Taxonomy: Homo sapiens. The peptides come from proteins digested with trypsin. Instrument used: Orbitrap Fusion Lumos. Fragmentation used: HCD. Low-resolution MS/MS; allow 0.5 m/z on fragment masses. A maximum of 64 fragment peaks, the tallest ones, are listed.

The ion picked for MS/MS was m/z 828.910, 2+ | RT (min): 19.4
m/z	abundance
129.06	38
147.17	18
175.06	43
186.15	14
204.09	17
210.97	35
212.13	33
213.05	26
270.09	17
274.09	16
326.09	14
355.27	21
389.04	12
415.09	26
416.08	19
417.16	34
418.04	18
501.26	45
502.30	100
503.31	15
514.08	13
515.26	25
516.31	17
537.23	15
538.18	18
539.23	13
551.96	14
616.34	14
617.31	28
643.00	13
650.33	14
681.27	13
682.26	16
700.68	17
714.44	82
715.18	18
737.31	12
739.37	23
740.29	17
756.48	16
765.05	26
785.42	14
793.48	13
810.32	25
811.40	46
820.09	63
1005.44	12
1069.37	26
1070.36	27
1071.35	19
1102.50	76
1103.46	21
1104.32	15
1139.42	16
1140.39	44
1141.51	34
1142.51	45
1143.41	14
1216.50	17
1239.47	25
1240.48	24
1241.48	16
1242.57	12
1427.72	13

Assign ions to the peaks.
175.06 is y1 +R; 515.26 is y4 +LIN; 1005.44 is y9; 1102.50 is y10 +P; 551.96 is y10^2; 1216.50 is y11 +N; 1427.72 is y13 +PN; 714.44 is y13^2; 765.05 is y14^2 +T; 739.37 is b7; 1142.51 is b11; 537.23 is b5-H2O; 538.18 is b5-NH3; 820.09 is precursor-H2O^2; 1103.46 is y10 isotope; 1143.41 is b11 isotope

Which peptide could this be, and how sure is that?
* KTPNNPSCNADLINR (0.99)

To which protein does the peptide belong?
Voltage-dependent calcium channel subunit alpha-2/delta-1 (CACNA2D1, P54289), residues 690 to 704.

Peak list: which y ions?
y1, y4, y9, y10, y11, y13 and y14.

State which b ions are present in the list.
b7 and b11.